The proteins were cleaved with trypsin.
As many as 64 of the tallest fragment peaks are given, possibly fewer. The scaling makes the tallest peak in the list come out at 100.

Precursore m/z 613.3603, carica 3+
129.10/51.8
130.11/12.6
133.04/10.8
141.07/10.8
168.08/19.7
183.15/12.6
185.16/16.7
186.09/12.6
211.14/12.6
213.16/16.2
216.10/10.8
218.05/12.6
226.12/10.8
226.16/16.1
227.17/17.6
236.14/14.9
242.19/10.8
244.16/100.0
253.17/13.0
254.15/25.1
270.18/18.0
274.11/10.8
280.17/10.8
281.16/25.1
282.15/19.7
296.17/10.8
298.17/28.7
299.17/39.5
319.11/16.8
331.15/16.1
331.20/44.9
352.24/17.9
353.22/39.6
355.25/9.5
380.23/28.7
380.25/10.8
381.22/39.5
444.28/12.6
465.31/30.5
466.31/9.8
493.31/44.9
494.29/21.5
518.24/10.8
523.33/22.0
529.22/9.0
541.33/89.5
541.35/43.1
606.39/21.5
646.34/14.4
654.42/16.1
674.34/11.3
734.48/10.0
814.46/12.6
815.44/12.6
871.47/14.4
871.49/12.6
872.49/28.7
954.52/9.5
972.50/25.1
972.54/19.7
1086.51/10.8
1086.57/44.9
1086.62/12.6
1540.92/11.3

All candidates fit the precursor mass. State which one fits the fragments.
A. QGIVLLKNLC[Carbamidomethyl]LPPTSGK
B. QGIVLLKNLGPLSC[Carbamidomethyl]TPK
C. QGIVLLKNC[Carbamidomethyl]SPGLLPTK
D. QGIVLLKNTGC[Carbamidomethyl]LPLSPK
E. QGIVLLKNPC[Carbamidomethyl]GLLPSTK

D, QGIVLLKNTGC[Carbamidomethyl]LPLSPK.

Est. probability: 99%
Assigned peaks: 129.10 -> y1-H2O+, 130.11 -> y1-H2O+ iso1, 168.08 -> b2-H2O+, 216.10 -> internal NT, 244.16 -> y2+, 280.17 -> internal PLS-H2O, 281.16 -> b3-H2O+, 282.15 -> b3-NH3+, 298.17 -> internal PLS, 299.17 -> b3+, 319.11 -> internal TGC[Carbamidomethyl], 331.20 -> y3+, 380.23 -> b4-H2O+, 381.22 -> b4-NH3+, 444.28 -> y4+, 493.31 -> b5-H2O+, 494.29 -> b5-NH3+, 523.33 -> y5-H2O+, 541.33 -> y5+, 606.39 -> b6-H2O+, 654.42 -> y6+, 734.48 -> b7-H2O+, 814.46 -> y7+, 871.47 -> y8+, 954.52 -> y9-H2O+, 972.50 -> y9+, 1086.57 -> y10+